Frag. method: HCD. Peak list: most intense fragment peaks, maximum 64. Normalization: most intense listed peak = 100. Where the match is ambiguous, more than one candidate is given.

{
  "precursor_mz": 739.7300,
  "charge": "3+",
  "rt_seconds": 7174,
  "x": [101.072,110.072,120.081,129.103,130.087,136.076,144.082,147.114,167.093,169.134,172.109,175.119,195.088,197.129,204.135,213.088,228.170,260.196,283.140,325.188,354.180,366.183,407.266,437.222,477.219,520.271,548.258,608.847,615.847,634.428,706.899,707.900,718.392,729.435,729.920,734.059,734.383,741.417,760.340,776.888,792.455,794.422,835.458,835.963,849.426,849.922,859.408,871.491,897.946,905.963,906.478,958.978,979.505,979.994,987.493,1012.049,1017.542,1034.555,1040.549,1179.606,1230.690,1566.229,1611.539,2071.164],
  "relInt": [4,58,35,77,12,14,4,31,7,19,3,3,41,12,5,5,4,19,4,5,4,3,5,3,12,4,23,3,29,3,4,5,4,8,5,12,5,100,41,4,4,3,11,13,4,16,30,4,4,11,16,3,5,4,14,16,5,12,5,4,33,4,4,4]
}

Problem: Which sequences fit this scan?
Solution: HGPGQAPDVKPVQNGSQLFIK
Estimated confidence: near certain
Competing matches: n/a

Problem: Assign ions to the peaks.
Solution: 129.103 is y1-18; 110.072 is immonium H; 195.088 is b2; 760.340 is b8; 120.081 is immonium F; 1230.690 is y11; 147.114 is y1; 859.408 is b9; 615.847 is y11^2; 548.258 is b6; 169.134 is int. PV-28; 260.196 is y2; 1012.049 is y19^2; 987.493 is b10; 835.963 is y15^2 M+1; 734.059 is p-17^3; 197.129 is int. PV; 130.087 is y1-17; 1034.555 is y9; 477.219 is b5; 835.458 is y15^2; 905.963 is b18^2; 729.435 is y13^2; 167.093 is a2; 325.188 is int. PVQ; 213.088 is int. PD; 407.266 is y3; 1040.549 is y20^2; 1017.542 is y9-17; 204.135 is y3^2; 979.505 is b19^2; 792.455 is y7; 101.072 is immonium Q; 228.170 is int. VK; 283.140 is int. PGQ; 849.426 is b17^2; 776.888 is b16-17^2; 354.180 is int. PGQA

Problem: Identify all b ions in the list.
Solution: b2, b5, b6, b8, b9, b10, b17, b18 and b19.